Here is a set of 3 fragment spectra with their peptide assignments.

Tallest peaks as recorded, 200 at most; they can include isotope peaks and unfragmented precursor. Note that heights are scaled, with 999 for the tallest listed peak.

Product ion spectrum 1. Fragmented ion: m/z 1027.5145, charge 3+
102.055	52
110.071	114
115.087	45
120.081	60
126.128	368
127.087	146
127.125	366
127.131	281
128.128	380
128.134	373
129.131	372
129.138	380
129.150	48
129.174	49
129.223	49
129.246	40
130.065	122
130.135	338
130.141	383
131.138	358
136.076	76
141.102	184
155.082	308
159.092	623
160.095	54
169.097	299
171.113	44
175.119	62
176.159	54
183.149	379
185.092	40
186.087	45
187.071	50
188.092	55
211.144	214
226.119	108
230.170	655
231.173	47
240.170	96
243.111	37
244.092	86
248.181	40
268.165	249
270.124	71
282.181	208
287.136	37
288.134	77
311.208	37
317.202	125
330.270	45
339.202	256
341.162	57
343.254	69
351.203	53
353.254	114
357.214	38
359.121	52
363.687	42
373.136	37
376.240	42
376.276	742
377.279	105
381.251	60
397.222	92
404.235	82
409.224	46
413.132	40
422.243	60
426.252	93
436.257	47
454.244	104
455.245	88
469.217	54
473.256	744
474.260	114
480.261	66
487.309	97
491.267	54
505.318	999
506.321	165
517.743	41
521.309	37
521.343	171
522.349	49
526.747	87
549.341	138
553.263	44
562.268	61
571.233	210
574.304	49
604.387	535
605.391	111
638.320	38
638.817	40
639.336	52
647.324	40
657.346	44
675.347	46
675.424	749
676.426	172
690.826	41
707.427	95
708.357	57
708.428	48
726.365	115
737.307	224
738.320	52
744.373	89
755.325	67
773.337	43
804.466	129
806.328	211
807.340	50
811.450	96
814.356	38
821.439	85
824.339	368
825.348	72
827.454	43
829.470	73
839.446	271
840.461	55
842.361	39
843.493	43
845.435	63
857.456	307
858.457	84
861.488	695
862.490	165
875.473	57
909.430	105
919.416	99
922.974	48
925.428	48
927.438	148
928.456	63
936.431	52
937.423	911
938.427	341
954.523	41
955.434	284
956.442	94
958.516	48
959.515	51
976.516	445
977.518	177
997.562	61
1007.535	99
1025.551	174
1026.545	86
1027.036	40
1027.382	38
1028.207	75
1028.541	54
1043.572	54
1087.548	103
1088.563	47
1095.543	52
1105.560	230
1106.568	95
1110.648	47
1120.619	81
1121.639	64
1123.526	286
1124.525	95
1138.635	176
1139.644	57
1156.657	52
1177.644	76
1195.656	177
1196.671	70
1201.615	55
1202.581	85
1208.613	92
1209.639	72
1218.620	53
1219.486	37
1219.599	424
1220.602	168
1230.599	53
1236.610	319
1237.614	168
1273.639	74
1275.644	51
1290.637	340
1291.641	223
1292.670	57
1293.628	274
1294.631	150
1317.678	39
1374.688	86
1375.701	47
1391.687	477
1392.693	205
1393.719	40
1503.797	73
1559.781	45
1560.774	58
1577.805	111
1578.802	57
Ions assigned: 376.276 y1, 505.318 y2, 604.387 y3, 675.424 y4, 804.466 y5, 861.488 y6, 976.516 y7, 1105.560 y8, 1219.599 y9, 1290.637 y10, 1391.687 y11, 317.202 b1, 404.235 b2, 571.233 b3, 755.325 b5, 955.434 b7, 1123.526 b9, 1236.610 b10, 1293.628 b11, 487.309 y2-H2O, 422.243 y6-H2O++, 1087.548 y8-H2O, 1202.581 y9-NH3, 473.256 b3-H3PO4, 657.346 b5-H3PO4, 737.307 b5-H2O, 744.373 b6-H3PO4, 824.339 b6-H2O, 857.456 b7-H3PO4, 937.423 b7-H2O, 1025.551 b9-H3PO4, 1138.635 b10-H3PO4, 1195.656 b11-H3PO4, 376.240 a2, 927.438 a7, 1208.613 a10, 127.087 GP-CO internal, 141.102 PA-CO internal, 155.082 GP internal, 169.097 PA internal, 171.113 LG internal, 183.149 LP-CO internal, 185.092 PS internal, 186.087 AN internal, 187.071 GE internal, 211.144 LP internal, 244.092 NE internal, 268.165 LGP internal, 270.124 WT-H2O internal, 282.181 LPA internal, 287.136 TAN internal, 288.134 WT internal, 339.202 PALG internal, 359.121 NED internal, 373.136 DGEA internal, 381.251 LGPL internal, 397.222 PLW internal, 436.257 PALGP internal, 454.244 GPLW internal, 549.341 PALGPL internal, 102.055 imm E, 159.092 imm W, 230.170 cleaved tag, 126.128 reporter ion, 127.125 reporter ion, 127.131 reporter ion, 128.128 reporter ion, 128.134 reporter ion, 129.131 reporter ion, 129.138 reporter ion, 130.135 reporter ion, 130.141 reporter ion, 131.138 reporter ion, 160.095 imm W isotope, 231.173 cleaved tag isotope, 377.279 y1 isotope, 474.260 b3-H3PO4 isotope, 506.321 y2 isotope, 605.391 y3 isotope, 676.426 y4 isotope, 825.348 b6-H2O isotope, 858.457 b7-H3PO4 isotope, 862.490 y6 isotope, 938.427 b7-H2O isotope, 956.442 b7 isotope, 977.518 y7 isotope, 1026.545 b9-H3PO4 isotope, 1106.568 y8 isotope, 1124.525 b9 isotope, 1139.644 b10-H3PO4 isotope, 1220.602 y9 isotope, 1237.614 b10 isotope, 1291.641 y10 isotope, 1294.631 b11 isotope, 1392.693 y11 isotope
Suggested sequence: [TMT6plex]-SSS[Phospho]PSSLPALGPLWTANEDGEAVEK[TMT6plex] 95%
Bond coverage: 19 of 24 | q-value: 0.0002 | Source protein: GRB10 interacting GYF protein 1 (Gigyf1, A0ABK0LD97) | Measured neutral mass: 3079.522 Da

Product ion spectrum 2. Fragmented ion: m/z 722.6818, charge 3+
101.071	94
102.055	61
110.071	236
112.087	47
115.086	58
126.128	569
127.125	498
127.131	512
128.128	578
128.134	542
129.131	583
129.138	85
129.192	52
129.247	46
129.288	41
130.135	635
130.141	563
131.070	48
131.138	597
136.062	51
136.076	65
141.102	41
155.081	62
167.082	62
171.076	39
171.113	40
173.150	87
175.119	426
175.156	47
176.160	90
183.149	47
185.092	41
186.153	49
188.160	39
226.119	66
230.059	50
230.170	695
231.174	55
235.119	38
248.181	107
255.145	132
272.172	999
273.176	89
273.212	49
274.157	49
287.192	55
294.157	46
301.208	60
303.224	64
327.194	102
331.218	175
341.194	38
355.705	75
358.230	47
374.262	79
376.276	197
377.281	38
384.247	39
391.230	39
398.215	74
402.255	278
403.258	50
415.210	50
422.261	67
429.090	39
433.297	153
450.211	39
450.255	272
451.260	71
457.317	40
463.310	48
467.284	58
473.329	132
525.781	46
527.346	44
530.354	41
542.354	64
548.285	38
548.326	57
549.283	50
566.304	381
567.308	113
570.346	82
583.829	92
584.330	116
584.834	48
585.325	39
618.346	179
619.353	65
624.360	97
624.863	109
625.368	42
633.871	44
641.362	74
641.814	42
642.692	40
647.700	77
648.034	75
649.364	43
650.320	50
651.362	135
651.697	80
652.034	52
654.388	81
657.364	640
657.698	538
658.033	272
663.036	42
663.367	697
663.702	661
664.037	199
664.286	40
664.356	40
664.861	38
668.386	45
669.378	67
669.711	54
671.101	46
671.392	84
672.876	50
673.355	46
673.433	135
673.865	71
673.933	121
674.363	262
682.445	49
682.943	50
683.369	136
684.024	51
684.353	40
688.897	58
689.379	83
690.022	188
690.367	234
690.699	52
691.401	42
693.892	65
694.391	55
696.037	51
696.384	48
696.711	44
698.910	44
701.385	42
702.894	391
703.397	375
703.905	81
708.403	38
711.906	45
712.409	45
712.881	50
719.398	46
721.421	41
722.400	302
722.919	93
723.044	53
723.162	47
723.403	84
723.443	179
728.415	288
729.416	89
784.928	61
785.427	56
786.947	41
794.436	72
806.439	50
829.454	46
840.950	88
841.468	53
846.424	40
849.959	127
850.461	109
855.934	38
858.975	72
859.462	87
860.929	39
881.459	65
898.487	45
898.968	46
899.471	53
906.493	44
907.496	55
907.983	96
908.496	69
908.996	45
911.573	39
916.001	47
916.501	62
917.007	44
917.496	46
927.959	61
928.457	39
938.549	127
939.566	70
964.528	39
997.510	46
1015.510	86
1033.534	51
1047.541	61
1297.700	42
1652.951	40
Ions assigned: 175.119 y1, 272.172 y2, 664.286 y6, 331.218 b1, 402.255 b2, 570.346 b4, 671.392 b5, 728.415 b6, 938.549 b8, 624.863 b11++, 668.386 b12++, 255.145 y2-NH3, 341.194 y3-H3PO4, 398.215 y4-H3PO4, 566.304 y6-H3PO4, 384.247 b2-H2O, 702.894 b13-H3PO4++, 303.224 a1, 374.262 a2, 542.354 a4, 690.022 prec-H3PO4+++, 226.119 PAG internal, 112.087 imm R-NH3, 230.170 cleaved tag, 126.128 reporter ion, 127.125 reporter ion, 127.131 reporter ion, 128.128 reporter ion, 128.134 reporter ion, 129.131 reporter ion, 129.138 reporter ion, 130.135 reporter ion, 130.141 reporter ion, 131.138 reporter ion, 231.174 cleaved tag isotope, 273.176 y2 isotope, 403.258 b2 isotope, 567.308 y6-H3PO4 isotope, 625.368 b11++ isotope, 703.397 b13-H3PO4++ isotope, 703.905 b13-H3PO4++ 2nd isotope, 729.416 b6 isotope
Suggested sequence: [TMT6plex]-TAPATGPLPGRSS[Phospho]PAGS[Phospho]PR 90%; else [TMT6plex]-TAPATGPLPGRS[Phospho]SPAGS[Phospho]PR 5%
Same sequence; the site is what is uncertain.
Bond coverage: 11 of 18 | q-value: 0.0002 | Source protein: non-specific serine/threonine protein kinase (Pak6, A0ABK0LCF1) | Measured neutral mass: 2165.024 Da

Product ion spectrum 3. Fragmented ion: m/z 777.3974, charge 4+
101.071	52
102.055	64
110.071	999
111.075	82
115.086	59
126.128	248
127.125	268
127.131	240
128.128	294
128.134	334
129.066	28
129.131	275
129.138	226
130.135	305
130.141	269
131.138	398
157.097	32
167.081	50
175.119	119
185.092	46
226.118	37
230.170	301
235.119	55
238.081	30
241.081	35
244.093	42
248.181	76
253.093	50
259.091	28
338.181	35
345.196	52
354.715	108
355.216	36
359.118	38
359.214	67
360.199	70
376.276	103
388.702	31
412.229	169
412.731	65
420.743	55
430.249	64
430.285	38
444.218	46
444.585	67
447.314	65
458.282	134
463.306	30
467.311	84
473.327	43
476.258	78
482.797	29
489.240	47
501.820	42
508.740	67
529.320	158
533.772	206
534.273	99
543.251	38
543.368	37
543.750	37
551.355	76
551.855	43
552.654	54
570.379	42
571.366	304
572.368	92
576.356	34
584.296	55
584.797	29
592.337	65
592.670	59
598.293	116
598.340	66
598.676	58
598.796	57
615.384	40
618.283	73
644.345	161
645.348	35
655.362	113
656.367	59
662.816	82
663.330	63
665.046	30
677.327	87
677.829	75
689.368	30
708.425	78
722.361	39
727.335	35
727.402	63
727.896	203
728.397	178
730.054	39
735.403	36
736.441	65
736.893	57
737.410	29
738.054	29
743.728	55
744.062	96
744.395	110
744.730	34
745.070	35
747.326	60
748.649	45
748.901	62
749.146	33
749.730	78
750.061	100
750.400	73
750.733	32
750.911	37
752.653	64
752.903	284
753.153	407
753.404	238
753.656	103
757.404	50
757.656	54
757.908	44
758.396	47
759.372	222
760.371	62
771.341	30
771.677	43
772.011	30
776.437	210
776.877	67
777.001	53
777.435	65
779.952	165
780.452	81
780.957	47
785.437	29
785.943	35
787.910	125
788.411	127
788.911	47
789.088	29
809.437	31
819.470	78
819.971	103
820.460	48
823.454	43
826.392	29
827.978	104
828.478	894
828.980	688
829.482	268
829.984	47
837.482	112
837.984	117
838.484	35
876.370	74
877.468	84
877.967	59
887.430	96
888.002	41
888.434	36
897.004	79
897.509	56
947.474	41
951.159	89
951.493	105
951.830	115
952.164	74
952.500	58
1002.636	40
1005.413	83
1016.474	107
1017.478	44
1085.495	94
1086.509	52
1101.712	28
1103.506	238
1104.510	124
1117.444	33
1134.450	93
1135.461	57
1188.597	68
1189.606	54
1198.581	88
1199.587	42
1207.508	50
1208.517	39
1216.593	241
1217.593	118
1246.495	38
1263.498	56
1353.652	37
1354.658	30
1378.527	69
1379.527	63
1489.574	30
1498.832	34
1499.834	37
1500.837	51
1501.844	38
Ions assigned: 376.276 y1, 447.314 y2, 576.356 y3, 467.311 y4++, 877.468 y11++, 359.214 b1, 430.249 b2, 529.320 b3, 644.345 b4, 759.372 b5, 887.430 b6, 1016.474 b7, 1103.506 b8, 1216.593 b9, 1353.652 b10, 677.327 b10++, 826.392 b13++, 430.285 y2-NH3, 1002.636 y5-H3PO4, 501.820 y5-H3PO4++, 1101.712 y6-H3PO4, 551.355 y6-H3PO4++, 615.384 y7-H3PO4++, 655.362 y7-H2O++, 736.441 y9-H3PO4++, 779.952 y10-H3PO4++, 828.478 y11-H3PO4++, 897.004 y12-H3PO4++, 1085.495 b8-H2O, 1198.581 b9-H2O, 1188.597 a9, 752.903 prec-H3PO4++++, 157.097 PS-CO internal, 167.081 PS-H2O internal, 185.092 PS internal, 235.119 HP internal, 244.093 DQ internal, 338.181 SLH internal, 359.118 DDQ internal, 101.071 imm Q, 102.055 imm E, 110.071 imm H, 230.170 cleaved tag, 126.128 reporter ion, 127.125 reporter ion, 127.131 reporter ion, 128.128 reporter ion, 128.134 reporter ion, 129.131 reporter ion, 129.138 reporter ion, 130.135 reporter ion, 130.141 reporter ion, 131.138 reporter ion, 111.075 imm H isotope, 551.855 y6-H3PO4++ isotope, 645.348 b4 isotope, 677.829 b10++ isotope, 753.153 prec-H3PO4++++ isotope, 753.404 prec-H3PO4++++ 2nd isotope, 753.656 prec-H3PO4++++ 3rd isotope, 760.371 b5 isotope, 780.452 y10-H3PO4++ isotope, 780.957 y10-H3PO4++ 2nd isotope, 828.980 y11-H3PO4++ isotope, 829.482 y11-H3PO4++ 2nd isotope, 829.984 y11-H3PO4++ 3rd isotope, 877.967 y11++ isotope, 888.434 b6 isotope, 897.509 y12-H3PO4++ isotope, 1017.478 b7 isotope, 1104.510 b8 isotope, 1189.606 a9 isotope, 1199.587 b9-H2O isotope, 1217.593 b9 isotope, 1354.658 b10 isotope
Suggested sequence: [TMT6plex]-EAVDDQESLHPSNQQVS[Phospho]K[TMT6plex]EAK[TMT6plex] 99%
Bond coverage: 15 of 20 | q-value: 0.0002 | Source protein: Secretogranin-1 (Chgb, O35314) | Measured neutral mass: 3105.560 Da

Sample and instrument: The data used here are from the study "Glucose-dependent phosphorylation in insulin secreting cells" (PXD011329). Source species: Rattus norvegicus. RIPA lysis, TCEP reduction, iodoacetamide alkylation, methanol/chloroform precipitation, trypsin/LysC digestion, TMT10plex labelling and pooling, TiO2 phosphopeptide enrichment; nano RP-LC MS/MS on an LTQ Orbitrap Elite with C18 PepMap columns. The sample was digested using trypsin. The data come from LTQ Orbitrap Elite.